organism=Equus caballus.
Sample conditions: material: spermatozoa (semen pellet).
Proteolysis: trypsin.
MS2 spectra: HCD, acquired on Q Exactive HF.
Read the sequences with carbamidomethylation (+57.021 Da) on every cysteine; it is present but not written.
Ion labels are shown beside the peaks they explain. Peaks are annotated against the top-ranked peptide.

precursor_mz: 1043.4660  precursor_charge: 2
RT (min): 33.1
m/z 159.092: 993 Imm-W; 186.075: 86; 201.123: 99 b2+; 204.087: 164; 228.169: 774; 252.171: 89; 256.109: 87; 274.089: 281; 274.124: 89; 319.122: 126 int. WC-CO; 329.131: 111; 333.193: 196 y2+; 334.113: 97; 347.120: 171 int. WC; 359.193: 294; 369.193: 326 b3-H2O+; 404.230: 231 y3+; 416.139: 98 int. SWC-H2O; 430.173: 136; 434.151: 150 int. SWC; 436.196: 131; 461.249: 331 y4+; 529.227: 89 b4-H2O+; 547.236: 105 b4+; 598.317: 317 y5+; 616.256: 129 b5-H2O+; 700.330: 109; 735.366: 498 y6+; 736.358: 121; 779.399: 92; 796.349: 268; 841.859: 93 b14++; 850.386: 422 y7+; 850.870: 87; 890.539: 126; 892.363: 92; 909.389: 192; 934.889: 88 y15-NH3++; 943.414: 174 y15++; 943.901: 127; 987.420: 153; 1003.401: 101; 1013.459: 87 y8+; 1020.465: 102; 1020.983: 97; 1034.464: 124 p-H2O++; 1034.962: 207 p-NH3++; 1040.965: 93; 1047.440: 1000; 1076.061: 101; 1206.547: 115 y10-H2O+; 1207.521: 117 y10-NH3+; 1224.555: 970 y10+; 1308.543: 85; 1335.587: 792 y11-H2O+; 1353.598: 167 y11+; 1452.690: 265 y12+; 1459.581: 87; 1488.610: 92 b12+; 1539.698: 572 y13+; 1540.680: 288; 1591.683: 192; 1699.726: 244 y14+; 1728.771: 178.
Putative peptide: ISWCSVT(fo)PNYDHHGAWK
Match probability: 90%
Close rivals: nothing close
Chemical formula: C94H128N26O27S | Monoisotopic mass: 2084.9163 Da | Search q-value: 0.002